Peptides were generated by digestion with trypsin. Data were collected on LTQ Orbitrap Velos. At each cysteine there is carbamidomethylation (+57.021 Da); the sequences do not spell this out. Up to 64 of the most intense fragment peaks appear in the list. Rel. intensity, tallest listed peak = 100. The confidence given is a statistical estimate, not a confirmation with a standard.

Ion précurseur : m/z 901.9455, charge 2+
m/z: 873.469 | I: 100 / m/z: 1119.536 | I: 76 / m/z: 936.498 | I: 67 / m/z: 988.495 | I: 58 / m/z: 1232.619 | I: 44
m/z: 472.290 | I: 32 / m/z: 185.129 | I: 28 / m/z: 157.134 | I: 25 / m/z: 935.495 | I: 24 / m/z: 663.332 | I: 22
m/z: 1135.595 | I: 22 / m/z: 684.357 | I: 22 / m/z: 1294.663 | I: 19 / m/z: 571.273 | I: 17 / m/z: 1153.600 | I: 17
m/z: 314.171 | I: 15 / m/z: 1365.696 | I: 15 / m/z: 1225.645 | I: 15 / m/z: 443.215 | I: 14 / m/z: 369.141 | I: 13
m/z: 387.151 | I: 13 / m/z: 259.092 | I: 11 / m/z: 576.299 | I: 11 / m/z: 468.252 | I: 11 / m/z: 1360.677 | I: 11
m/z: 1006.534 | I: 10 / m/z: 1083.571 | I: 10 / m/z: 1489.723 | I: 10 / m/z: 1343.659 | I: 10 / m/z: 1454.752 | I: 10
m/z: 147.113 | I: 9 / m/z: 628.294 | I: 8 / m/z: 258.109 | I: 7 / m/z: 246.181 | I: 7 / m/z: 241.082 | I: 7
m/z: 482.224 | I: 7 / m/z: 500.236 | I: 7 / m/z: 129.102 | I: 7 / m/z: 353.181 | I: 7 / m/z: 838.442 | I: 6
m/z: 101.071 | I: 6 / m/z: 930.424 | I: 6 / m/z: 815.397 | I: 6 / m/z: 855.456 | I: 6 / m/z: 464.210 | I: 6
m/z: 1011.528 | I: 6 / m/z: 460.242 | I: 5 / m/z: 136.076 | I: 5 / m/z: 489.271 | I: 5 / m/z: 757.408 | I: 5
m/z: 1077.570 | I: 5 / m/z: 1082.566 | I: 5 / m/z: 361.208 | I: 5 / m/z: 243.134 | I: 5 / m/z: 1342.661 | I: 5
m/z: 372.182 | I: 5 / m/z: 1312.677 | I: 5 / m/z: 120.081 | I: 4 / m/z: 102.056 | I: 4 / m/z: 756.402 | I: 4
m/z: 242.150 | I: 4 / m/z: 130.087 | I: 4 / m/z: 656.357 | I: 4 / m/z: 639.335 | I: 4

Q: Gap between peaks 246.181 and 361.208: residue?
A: A gap of 115.027 fits aspartate (D), residue mass 115.027.

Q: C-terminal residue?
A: K, that is, lysine.

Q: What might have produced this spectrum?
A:
1. ALEEQLMDPLSSQDVK (99%)

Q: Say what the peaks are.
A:
101.071 → imm(Q)
102.056 → imm(E)
129.102 → y1-H2O
130.087 → y1-NH3
147.113 → y1
157.134 → a2
185.129 → b2
241.082 → int(EE-H2O)
242.150 → int(QL)
243.134 → int(LE)
246.181 → y2
258.109 → int(EQ)
259.092 → int(EE)
314.171 → b3
361.208 → y3
369.141 → int(EEQ-H2O)
387.151 → int(EEQ)
443.215 → b4
489.271 → y4
500.236 → int(LEEQ)
571.273 → b5
576.299 → y5
628.294 → int(PLSSQD)
656.357 → a6
663.332 → y6
684.357 → b6
815.397 → b7
855.456 → y8-H2O
873.469 → y8
930.424 → b8
988.495 → y9
1119.536 → y10
1232.619 → y11
1342.661 → y12-H2O
1343.659 → y12-NH3
1360.677 → y12
1489.723 → y13

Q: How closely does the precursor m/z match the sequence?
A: A theoretical m/z of 901.9457 puts the error at -0.2 ppm.

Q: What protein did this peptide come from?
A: Nucleolar protein 6 (NOL6, A0A8V0Y6V2), residues 1061 to 1076.

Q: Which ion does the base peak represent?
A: It is y8 at m/z 873.469: the last 8 residues (PLSSQDVK), charge 1+.

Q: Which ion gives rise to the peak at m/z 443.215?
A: At m/z 443.215: b4, corresponding to the first 4 residues (ALEE), charge 1+.